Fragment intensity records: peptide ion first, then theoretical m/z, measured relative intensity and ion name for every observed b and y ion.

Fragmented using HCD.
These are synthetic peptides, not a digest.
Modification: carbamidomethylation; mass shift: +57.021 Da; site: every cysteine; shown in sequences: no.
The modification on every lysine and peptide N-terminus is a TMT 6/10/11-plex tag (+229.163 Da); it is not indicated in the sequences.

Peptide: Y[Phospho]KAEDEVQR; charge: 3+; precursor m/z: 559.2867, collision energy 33
175.119 41 y1+
303.178 6 y2+
402.246 21 y3+
451.251 5 b3++
473.200 2 b1+
515.772 21 b4++
531.289 46 y4+
573.286 100 b5++
602.330 6 y8++
637.807 55 b6++
646.315 9 y5+
687.341 36 b7++
751.371 37 b8++
775.358 3 y6+
846.395 3 y7+

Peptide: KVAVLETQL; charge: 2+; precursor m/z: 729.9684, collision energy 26
260.160 13 y2+
361.208 13 y3+
428.805 24 b4++
485.347 27 b5++
490.251 2 y4+
549.868 65 b6++
587.428 6 b1+
600.392 64 b7++
603.335 2 y5+
664.421 100 b8++
686.497 4 b2+
702.403 1 y6+
757.534 6 b3+
856.602 11 b4+
969.686 9 b5+
1098.729 15 b6+
1199.776 9 b7+

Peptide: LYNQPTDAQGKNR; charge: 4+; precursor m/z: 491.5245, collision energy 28
175.119 2 y1+
405.893 7 y9+++
416.254 1 y5++
451.772 8 y6++
506.318 27 b2+
509.286 5 y7++
559.809 8 y8++
608.336 100 y9++
620.361 6 b3+
672.365 1 y10++
729.387 1 y11++
748.419 3 b4+

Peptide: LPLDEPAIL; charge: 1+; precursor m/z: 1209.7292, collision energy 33
245.186 4 y2+
343.254 93 b1+
413.276 18 y4+
440.307 8 b2+
553.391 15 b3+
668.418 100 b4+
797.461 56 b5+
867.482 14 y8+
894.513 5 b6+
965.551 19 b7+
1078.635 14 b8+

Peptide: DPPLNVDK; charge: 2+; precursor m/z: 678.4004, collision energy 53
345.197 100 b1+
376.276 54 y1+
442.250 13 b2+
491.303 15 y2+
590.371 6 y3+
652.387 2 b4+
704.414 6 y4+
766.430 1 b5+
817.498 2 y5+
914.551 2 y6+

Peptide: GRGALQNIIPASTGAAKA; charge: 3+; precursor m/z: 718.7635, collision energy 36
342.721 1 b5++
406.751 8 b6++
443.293 1 b2+
447.313 12 y2+
463.772 99 b7++
501.793 14 y9++
518.350 15 y3+
520.314 100 b8++
558.335 2 y10++
576.856 52 b9++
589.387 7 y4+
625.383 3 b10++
646.409 21 y5+
660.901 4 b11++
704.417 3 b12++
747.456 13 y6+
812.494 2 b6+
834.488 15 y7+
905.525 9 y8+
926.537 15 b7+
1002.578 61 y9+
1039.621 11 b8+
1115.662 3 y10+
1152.705 10 b9+

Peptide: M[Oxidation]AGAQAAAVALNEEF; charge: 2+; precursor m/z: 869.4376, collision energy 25
166.086 14 y1+
295.129 9 y2+
377.206 5 b1+
424.171 6 y3+
448.243 3 b2+
538.214 17 y4+
576.301 8 b4+
651.298 12 y5+
704.360 20 b5+
775.397 22 b6+
821.404 5 y7+
846.434 43 b7+
892.441 3 y8+
917.471 72 b8+
1016.540 100 b9+
1087.577 55 b10+
1200.661 35 b11+
1314.704 6 b12+
1443.746 5 b13+

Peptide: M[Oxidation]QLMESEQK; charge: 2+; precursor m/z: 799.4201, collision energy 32
376.276 77 y1+
377.206 38 b1+
504.334 76 y2+
505.264 26 b2+
618.348 25 b3+
633.377 34 y3+
720.409 100 y4+
749.389 18 b4+
849.452 62 y5+
878.431 21 b5+
965.463 8 b6+
980.492 90 y6+
1093.576 54 y7+
1221.635 61 y8+

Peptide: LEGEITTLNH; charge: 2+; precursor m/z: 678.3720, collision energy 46
156.077 77 y1+
270.120 11 y2+
343.254 25 b1+
383.204 2 y3+
472.297 28 b2+
484.251 1 y4+
529.318 21 b3+
658.361 100 b4+
771.445 20 b5+
872.493 9 b6+
973.540 3 b7+